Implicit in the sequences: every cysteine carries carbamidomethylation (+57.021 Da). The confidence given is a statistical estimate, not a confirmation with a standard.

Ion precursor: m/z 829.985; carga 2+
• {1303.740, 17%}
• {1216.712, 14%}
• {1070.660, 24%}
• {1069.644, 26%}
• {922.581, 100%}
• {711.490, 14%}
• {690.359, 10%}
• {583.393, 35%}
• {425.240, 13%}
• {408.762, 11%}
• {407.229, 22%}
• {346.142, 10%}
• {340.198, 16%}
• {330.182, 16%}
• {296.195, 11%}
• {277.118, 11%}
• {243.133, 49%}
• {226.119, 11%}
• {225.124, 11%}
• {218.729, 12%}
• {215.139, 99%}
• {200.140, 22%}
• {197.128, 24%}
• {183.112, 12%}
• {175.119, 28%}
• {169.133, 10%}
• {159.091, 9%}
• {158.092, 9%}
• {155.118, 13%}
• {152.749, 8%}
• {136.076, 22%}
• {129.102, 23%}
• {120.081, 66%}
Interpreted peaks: 922.581 (y8), 215.139 (a2), 120.081 (immonium F), 243.133 (b2), 583.393 (y5), 175.119 (y1), 1069.644 (y9), 197.128 (internal PV), 1303.740 (y11), 340.198 (internal PNK), 711.490 (y6), 1216.712 (y10), 425.240 (b4-H2O), 225.124 (b2-H2O), 296.195 (internal PVV), 169.133 (internal PV-CO), 158.092 (y1-NH3)
Candidates, best first:
  EILSFFPNKPVVLR: confident
Modified residues: none
Intensity explained: 69%
Cleavages seen: 8 of 13
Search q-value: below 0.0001
Protein: phosphoenolpyruvate--protein phosphotransferase (ptsP, B4F2G8)
Taxon: Proteus mirabilis
Measured neutral mass: 1657.955 Da
Order not shown by the fragments: E1-I2, P7-N8, P10-L13

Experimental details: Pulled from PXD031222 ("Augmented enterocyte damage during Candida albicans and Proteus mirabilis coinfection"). Species listed for the study: Candida albicans and Proteus mirabilis HI4320. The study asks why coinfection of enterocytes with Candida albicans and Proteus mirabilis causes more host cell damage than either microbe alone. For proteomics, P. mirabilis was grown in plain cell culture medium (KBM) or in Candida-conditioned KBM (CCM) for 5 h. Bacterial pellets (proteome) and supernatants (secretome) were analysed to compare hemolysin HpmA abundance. Experimental condition: strain: HI4320; medium: KBM cell culture medium; treatment: none (unconditioned medium); time: 5 h. Digestion: trypsin. MS/MS acquired on Q Exactive HF.